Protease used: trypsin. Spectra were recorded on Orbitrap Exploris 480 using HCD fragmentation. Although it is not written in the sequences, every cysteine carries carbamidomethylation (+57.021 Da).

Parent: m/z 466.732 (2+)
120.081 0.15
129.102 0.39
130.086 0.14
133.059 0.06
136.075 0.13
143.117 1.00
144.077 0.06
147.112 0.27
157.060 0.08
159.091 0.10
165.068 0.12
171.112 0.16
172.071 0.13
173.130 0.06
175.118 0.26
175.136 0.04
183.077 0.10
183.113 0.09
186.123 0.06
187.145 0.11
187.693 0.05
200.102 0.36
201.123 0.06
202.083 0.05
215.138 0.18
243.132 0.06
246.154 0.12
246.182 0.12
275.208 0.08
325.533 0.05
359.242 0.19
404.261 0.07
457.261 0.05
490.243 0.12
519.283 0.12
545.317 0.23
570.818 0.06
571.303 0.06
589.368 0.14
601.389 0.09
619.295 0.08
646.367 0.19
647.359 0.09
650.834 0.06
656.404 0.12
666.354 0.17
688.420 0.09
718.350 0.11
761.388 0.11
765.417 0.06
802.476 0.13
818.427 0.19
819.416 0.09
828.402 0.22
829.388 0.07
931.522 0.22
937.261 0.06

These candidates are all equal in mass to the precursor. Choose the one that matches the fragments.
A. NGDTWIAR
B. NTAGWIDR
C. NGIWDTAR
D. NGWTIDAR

Choice A (NGDTWIAR).

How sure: very strong
Annotation: {"144.077": "a2", "159.091": "imm(W)", "172.071": "b2", "175.118": "y1", "246.154": "y2", "359.242": "y3", "545.317": "y4", "646.367": "y5", "761.388": "y6", "818.427": "y7"}